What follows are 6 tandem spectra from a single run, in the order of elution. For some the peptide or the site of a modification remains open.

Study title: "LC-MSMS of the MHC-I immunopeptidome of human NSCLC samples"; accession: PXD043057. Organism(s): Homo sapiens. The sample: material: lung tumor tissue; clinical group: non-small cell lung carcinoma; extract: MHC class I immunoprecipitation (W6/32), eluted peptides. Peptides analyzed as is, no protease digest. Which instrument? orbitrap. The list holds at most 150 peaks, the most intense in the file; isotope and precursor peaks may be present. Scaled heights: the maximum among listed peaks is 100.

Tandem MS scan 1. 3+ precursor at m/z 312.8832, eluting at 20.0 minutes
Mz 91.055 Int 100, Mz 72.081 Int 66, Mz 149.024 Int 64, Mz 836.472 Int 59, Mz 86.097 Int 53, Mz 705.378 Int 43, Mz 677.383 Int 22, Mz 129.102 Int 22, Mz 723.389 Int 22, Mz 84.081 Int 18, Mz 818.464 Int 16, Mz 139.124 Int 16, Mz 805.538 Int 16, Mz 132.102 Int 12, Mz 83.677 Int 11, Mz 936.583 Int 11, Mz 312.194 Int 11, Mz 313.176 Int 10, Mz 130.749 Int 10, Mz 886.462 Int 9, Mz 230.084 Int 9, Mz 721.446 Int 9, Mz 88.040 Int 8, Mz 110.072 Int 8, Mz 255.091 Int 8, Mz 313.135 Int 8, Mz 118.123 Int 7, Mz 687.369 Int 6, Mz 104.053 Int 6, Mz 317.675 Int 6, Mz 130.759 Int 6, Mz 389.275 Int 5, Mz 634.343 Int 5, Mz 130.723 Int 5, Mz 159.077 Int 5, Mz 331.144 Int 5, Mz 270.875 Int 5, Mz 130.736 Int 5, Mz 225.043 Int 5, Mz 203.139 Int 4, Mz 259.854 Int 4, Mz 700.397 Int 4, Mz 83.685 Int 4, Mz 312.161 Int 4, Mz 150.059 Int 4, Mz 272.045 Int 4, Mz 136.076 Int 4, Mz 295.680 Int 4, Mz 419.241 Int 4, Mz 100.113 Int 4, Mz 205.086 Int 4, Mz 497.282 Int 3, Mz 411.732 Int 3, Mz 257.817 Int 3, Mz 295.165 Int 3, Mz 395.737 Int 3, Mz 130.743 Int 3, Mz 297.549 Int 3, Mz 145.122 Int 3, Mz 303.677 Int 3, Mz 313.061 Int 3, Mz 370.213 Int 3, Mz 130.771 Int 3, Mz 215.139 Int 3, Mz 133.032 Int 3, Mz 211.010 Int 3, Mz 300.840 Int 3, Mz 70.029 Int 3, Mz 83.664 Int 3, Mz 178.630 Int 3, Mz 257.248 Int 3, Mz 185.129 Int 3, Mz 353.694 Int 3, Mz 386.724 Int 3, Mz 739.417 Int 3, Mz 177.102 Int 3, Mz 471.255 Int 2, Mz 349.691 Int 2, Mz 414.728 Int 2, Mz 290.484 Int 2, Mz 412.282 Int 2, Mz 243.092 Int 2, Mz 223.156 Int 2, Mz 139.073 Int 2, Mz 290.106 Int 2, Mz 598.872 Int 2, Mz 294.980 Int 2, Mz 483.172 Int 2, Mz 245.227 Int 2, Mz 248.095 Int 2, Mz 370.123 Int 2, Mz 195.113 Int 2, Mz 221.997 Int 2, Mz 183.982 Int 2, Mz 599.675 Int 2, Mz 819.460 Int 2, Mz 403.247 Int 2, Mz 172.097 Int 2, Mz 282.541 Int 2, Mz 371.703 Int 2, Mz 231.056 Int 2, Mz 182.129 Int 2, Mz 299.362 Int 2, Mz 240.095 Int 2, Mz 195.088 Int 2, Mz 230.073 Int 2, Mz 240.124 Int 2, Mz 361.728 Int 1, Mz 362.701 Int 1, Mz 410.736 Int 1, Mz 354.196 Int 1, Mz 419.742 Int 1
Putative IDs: unknown
Precursor neutral mass: 935.628 Da

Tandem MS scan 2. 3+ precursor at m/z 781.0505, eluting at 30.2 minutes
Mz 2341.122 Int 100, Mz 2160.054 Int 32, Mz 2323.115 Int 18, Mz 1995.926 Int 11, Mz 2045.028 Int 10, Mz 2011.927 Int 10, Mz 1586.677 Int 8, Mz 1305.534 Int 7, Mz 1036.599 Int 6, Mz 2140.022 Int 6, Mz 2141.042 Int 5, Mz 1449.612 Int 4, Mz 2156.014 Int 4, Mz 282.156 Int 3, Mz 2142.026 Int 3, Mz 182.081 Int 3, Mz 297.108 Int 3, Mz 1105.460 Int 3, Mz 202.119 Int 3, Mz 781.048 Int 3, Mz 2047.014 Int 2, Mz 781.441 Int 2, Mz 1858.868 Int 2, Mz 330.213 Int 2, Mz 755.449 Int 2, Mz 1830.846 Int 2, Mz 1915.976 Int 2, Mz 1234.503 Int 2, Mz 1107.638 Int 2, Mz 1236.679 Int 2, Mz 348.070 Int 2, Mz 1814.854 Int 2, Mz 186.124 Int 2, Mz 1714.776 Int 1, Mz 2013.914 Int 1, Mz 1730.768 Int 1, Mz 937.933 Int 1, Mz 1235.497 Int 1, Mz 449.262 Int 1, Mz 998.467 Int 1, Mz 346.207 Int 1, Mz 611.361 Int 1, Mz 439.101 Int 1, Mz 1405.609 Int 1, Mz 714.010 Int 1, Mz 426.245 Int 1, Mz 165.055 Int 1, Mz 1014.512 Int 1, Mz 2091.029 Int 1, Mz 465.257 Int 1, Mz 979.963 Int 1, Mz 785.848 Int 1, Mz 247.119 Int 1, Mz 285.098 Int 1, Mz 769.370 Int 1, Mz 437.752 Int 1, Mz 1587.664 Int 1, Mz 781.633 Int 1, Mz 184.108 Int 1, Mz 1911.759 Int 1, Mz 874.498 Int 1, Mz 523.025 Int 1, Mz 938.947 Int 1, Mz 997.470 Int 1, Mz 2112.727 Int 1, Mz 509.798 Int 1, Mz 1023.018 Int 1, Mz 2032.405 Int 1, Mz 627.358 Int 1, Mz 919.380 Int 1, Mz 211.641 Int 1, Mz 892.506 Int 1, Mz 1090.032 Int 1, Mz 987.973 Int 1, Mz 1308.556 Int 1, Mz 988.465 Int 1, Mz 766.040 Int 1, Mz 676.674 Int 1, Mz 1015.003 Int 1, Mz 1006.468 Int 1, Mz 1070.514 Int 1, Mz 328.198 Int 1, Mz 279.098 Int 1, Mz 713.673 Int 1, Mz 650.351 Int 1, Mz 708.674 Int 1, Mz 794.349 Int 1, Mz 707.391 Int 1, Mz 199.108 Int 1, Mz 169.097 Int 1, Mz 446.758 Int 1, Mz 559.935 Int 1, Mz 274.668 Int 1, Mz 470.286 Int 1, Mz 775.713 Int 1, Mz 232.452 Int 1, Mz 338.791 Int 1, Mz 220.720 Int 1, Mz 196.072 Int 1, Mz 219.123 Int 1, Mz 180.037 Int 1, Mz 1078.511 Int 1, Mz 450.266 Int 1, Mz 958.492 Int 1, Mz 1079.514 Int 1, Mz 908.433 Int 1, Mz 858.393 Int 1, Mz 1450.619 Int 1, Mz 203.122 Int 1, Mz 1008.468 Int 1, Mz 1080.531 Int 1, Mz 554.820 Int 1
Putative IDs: no confident match
Precursor neutral mass: 2340.130 Da

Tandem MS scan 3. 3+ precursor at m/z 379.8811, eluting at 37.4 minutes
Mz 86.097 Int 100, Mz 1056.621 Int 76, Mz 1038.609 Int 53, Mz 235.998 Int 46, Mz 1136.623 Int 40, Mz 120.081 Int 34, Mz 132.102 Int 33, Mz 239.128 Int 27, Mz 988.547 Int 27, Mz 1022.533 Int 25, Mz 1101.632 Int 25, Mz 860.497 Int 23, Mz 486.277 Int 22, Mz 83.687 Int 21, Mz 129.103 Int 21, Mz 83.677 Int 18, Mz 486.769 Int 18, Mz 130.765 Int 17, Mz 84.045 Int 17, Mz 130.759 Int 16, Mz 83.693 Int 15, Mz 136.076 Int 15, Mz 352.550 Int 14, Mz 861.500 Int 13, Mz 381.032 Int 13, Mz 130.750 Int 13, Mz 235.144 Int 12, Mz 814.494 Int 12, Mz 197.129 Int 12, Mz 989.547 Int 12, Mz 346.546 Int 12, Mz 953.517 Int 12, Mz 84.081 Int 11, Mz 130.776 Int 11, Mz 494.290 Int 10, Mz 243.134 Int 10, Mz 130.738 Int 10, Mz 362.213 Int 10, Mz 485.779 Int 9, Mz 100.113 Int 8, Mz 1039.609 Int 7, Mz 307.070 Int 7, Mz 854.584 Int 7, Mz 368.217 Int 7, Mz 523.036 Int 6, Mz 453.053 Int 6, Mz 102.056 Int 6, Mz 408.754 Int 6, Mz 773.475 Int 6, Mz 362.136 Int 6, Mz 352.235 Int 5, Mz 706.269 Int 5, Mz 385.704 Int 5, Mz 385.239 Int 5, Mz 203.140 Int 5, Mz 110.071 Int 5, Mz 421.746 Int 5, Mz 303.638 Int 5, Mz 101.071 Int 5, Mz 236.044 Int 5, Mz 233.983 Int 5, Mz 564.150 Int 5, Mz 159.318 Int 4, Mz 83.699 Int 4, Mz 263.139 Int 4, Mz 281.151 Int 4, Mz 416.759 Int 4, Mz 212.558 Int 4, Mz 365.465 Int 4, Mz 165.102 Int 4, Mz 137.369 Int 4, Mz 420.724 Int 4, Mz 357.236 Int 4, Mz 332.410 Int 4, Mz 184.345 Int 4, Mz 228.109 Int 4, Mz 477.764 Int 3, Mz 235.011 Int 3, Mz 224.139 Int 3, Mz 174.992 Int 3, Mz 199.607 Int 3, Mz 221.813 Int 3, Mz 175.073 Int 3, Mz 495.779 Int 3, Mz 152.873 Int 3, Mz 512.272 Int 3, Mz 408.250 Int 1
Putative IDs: none found
Precursor neutral mass: 1136.621 Da

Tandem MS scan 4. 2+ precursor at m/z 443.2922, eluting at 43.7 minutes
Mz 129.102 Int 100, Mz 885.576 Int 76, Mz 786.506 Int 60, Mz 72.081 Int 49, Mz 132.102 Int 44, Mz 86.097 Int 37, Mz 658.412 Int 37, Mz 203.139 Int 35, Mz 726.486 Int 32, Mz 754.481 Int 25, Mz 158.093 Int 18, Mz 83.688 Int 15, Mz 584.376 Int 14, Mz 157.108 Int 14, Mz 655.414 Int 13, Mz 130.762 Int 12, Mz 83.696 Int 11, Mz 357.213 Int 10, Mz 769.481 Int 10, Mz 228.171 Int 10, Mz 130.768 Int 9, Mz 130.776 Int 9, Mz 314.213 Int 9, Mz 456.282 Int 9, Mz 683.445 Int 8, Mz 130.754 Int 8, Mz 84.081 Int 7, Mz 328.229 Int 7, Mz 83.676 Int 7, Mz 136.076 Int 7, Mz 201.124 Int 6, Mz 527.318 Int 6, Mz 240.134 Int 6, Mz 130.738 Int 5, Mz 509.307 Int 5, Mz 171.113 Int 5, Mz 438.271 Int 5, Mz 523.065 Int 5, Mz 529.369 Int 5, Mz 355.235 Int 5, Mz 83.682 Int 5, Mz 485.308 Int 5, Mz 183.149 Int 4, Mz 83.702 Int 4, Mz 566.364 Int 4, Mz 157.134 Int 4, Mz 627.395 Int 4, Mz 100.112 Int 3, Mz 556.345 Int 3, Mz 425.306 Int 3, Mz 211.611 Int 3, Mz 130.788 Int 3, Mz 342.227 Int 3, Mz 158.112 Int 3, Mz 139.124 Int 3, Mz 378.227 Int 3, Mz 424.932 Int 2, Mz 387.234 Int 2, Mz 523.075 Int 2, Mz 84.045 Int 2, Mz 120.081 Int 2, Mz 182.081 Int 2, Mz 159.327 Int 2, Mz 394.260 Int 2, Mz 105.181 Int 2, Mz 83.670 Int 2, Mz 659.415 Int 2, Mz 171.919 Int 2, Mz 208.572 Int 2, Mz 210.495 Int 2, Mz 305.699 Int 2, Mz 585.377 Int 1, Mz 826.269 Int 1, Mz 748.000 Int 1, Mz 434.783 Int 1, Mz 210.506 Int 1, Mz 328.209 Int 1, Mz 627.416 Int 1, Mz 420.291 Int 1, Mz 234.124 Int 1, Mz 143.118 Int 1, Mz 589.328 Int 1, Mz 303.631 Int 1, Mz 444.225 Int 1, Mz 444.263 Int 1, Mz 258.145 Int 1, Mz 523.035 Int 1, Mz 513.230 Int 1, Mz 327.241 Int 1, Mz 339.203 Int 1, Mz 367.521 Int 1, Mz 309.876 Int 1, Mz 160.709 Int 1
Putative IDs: {"VKEKVVAL": "fairly confident"}
Protein match: Interleukin-32 (IL32, P24001)
Location: 176-183
Protein's organism: Homo sapiens
Precursor neutral mass: 884.570 Da
Order taken from the database: none
Marked peaks: 72.081 = imm(V); 84.045 = imm(E-H2O); 84.081 = imm(K-NH3); 86.097 = imm(L/I); 132.102 = y1; 143.118 = internal-VA-CO; 171.113 = internal-VA; 203.139 = y2; 228.171 = b2; 240.134 = internal-KE-H2O; 258.145 = internal-KE; 327.241 = internal-KVV; 339.203 = b3-H2O; 342.227 = b6²⁺; 357.213 = b3; 434.783 = parent-NH3²⁺; 456.282 = internal-EKVV; 485.308 = b4; 529.369 = y5; 566.364 = b5-H2O; 584.376 = b5; 585.377 = b5 iso1; 658.412 = y6; 659.415 = y6 iso1; 683.445 = b6; 726.486 = a7; 754.481 = b7; 769.481 = y7-NH3; 786.506 = y7; 885.576 = parent

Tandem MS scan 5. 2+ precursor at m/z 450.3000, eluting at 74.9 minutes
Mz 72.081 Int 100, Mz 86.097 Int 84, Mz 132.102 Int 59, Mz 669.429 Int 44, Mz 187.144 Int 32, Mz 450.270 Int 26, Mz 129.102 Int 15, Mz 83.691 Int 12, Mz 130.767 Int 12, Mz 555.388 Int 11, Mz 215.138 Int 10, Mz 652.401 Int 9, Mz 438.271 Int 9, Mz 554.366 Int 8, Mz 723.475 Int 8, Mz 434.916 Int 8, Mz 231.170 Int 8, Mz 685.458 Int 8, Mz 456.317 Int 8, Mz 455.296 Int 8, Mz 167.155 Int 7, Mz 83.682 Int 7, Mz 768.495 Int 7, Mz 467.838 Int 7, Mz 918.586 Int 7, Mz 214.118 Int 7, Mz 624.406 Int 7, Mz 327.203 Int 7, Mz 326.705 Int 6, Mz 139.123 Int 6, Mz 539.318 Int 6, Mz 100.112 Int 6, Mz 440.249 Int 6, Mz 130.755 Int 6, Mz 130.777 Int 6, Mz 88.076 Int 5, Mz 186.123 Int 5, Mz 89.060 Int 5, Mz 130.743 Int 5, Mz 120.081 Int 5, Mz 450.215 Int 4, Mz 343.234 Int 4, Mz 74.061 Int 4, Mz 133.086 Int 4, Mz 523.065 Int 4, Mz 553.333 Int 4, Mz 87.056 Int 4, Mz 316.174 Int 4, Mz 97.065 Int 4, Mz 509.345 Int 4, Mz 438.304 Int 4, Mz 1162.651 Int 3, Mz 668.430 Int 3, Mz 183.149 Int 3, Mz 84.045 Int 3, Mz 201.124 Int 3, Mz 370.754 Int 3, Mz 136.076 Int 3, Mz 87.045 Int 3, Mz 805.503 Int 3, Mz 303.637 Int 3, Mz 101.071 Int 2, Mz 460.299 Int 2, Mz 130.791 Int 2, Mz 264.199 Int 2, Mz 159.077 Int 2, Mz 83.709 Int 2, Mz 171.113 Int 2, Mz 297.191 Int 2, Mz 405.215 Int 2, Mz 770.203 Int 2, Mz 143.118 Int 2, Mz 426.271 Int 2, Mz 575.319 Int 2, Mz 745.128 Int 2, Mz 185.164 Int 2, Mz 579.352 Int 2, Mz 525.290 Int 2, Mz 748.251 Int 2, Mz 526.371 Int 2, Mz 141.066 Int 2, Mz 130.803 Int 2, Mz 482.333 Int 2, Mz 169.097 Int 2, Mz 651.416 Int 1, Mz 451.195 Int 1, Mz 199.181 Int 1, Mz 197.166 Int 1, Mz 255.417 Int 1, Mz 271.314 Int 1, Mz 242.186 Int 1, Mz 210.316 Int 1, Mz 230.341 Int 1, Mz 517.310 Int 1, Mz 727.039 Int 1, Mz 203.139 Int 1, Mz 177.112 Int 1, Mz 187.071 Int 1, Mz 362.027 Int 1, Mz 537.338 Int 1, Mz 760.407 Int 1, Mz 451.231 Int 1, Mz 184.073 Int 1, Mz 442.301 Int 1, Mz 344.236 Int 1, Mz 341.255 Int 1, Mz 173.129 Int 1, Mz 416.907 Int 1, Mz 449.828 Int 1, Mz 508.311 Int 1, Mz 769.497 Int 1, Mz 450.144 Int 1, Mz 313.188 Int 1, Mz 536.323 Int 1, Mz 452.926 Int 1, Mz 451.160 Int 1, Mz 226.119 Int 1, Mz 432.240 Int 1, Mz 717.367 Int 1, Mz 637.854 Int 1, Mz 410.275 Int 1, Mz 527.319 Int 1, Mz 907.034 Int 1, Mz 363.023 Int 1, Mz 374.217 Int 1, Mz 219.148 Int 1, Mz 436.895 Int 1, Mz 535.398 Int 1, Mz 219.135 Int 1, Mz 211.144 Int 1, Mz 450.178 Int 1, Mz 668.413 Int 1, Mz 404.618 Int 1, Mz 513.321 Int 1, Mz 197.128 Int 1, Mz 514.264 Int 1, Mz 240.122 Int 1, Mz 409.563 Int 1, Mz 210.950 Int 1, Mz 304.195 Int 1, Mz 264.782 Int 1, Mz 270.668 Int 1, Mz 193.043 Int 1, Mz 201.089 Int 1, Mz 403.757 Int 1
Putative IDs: {"TLKIVNVL": "fairly confident"}
Protein match: Schlafen family member 11 (SLFN11, Q7Z7L1)
Location: 296-303
Protein's organism: Homo sapiens
Precursor neutral mass: 898.585 Da
Order taken from the database: T1-L2
Marked peaks: 72.081 = imm(V); 74.061 = a1; 86.097 = imm(L/I); 87.056 = imm(N); 132.102 = y1; 186.123 = internal-VN-CO; 187.144 = a2; 197.128 = b2-H2O; 214.118 = internal-VN; 215.138 = b2; 231.170 = y2; 242.186 = internal-LK; 313.188 = internal-VNV; 326.705 = b6-NH3²⁺; 327.203 = y3-H2O; 341.255 = internal-KIV; 343.234 = b3; 344.236 = b3 iso1; 426.271 = y4-H2O; 438.304 = b4-H2O; 455.296 = internal-KIVN; 456.317 = b4; 555.388 = b5; 651.416 = b6-H2O; 652.401 = b6-NH3; 668.430 = y6-NH3; 669.429 = b6; 685.458 = y6; 768.495 = b7; 769.497 = b7 iso1

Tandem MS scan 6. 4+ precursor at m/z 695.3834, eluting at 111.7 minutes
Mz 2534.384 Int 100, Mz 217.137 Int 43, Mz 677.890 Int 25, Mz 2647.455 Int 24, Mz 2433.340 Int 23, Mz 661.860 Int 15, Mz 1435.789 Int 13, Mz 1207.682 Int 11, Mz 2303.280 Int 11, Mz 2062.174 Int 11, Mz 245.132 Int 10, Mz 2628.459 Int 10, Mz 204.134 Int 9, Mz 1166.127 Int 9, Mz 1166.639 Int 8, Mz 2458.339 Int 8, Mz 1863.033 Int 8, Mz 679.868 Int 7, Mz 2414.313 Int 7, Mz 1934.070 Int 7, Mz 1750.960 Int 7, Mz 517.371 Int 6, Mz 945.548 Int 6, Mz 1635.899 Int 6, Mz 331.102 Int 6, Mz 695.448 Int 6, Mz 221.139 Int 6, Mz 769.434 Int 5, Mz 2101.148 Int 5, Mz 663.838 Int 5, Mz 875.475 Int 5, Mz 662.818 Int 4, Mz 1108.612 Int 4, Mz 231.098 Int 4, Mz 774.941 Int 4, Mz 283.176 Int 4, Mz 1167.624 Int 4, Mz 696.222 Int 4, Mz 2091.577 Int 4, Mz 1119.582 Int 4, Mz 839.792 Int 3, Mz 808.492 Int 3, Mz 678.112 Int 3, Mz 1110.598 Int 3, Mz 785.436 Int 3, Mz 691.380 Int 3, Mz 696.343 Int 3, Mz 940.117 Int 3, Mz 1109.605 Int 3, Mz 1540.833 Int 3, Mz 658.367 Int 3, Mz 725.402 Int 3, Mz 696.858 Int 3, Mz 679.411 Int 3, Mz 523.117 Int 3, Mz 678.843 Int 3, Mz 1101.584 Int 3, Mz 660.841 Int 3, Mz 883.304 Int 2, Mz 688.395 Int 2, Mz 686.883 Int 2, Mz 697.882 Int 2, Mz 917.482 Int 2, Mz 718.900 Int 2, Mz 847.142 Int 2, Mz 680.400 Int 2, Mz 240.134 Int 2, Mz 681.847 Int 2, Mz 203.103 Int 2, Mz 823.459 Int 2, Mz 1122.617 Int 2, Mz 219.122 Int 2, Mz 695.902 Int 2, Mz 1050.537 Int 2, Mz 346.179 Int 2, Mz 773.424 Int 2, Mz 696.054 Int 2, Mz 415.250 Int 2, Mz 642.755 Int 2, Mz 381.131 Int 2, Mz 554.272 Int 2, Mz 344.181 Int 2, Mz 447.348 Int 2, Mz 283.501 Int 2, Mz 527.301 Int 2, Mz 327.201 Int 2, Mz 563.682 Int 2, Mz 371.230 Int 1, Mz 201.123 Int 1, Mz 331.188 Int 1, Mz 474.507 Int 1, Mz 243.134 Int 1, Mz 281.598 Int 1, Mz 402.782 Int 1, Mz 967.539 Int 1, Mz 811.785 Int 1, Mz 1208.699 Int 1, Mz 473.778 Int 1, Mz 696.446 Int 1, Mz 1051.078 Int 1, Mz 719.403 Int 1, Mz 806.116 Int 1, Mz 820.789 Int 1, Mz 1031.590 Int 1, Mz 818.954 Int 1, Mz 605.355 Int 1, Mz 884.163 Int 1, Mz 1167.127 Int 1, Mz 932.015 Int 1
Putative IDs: {"MLTELEKALNSIIDVYHKYSLIKG": "confident"}
Protein match: Protein S100-A8 (S100A8, P05109)
Location: 1-24
Protein's organism: Homo sapiens
Precursor neutral mass: 2777.504 Da
Order taken from the database: E4-E6, Y19-I22, K23-G24
Marked peaks: 201.123 = internal-SI; 203.103 = internal-TE-CO; 204.134 = y2; 217.137 = a2; 231.098 = internal-TE; 243.134 = internal-EL; 245.132 = b2; 344.181 = internal-LTE; 346.179 = b3; 371.230 = internal-LEK; 661.860 = y11²⁺; 680.400 = y6; 774.941 = y13²⁺; 808.492 = y7; 811.785 = y21³⁺; 875.475 = y15²⁺; 917.482 = b16²⁺; 932.015 = y16²⁺; 945.548 = y8; 967.539 = y17²⁺; 1031.590 = y18²⁺; 1108.612 = y9; 1207.682 = y10; 1435.789 = y12; 1635.899 = y14; 1863.033 = y16; 1934.070 = y17; 2062.174 = y18; 2433.340 = y21; 2534.384 = y22; 2647.455 = y23